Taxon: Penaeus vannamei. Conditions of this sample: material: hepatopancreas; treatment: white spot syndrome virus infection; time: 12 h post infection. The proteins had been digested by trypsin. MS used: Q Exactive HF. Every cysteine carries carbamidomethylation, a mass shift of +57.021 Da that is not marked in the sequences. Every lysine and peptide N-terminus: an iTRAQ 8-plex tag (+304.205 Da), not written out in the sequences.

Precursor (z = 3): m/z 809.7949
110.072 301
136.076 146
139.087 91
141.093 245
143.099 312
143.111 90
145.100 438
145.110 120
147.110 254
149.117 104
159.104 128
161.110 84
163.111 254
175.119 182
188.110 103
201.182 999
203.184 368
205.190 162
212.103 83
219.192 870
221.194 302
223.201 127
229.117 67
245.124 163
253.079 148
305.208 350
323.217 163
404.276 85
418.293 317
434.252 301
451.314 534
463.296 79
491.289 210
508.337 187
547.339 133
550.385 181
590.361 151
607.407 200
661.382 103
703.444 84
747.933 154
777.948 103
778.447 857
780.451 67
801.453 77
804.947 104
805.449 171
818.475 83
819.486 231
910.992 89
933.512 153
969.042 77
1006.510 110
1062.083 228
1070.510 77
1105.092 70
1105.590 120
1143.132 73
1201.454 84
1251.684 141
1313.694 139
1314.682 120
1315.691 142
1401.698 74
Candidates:
  WVLDDKENPDVGK (99%)
Theoretical neutral mass: 2426.3574 Da | Precursor error: +2.3 ppm | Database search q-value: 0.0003 | Taxon: Penaeus vannamei | Neutral mass: 2426.363 Da | Residues the ladder does not order: K6-E7, P9-D10
Ion assignments: {"451.314": "y1", "463.296": "a1", "491.289": "b1", "508.337": "y2", "590.361": "b2", "607.407": "y3", "703.444": "b3", "747.933": "b7++", "804.947": "b8++", "805.449": "y9++", "818.475": "b4", "819.486": "y5", "910.992": "b10++", "933.512": "b5", "969.042": "y12++"}